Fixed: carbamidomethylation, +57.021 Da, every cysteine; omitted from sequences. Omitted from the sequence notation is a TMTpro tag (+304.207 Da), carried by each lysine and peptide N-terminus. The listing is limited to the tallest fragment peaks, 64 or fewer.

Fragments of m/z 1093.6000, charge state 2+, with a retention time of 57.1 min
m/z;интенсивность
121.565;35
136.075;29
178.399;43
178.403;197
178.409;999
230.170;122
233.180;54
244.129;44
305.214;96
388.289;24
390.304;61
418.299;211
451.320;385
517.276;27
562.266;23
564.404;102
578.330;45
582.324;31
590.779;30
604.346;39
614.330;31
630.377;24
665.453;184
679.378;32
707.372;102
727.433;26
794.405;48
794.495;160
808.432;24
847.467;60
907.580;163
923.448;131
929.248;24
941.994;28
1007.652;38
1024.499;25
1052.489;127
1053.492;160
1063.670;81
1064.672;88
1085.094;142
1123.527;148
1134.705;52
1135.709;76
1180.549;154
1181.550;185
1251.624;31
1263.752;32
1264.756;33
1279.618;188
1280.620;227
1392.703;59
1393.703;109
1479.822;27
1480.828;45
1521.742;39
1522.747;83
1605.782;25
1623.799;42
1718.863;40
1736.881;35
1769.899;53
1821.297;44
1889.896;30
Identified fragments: 451.320 y1, 564.404 y2, 665.453 y3, 794.495 y4, 907.580 y5, 1063.670 y7, 1134.705 y8, 1263.752 y9, 1479.822 y11, 418.299 b1, 578.330 b2, 707.372 b3, 794.405 b4, 923.448 b5, 1052.489 b6, 1123.527 b7, 1180.549 b8, 1279.618 b9, 1392.703 b10, 1521.742 b11, 390.304 a1, 679.378 a3, 1024.499 a6, 1251.624 a9, 1085.094 precursor-NH3++, 305.214 whole tag, 1053.492 b6 isotope, 1064.672 y7 isotope, 1181.550 b8 isotope, 1264.756 y9 isotope, 1280.620 b9 isotope, 1480.828 y11 isotope
Proposed peptides:
1. LCESEEAGVIETIK: near certain
Intensity explained: 59%
Bonds covered: 13 of 13
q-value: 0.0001
Protein match: Tetratricopeptide repeat protein 39C (TTC39C, Q8N584)
Position in protein: 96-109
Protein's organism: Homo sapiens
Neutral mass: 2185.185 Da

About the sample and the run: The sample comes from Homo sapiens. Protein digestion was performed with trypsin. The instrument in this experiment was Orbitrap Fusion Lumos; ions were fragmented by HCD.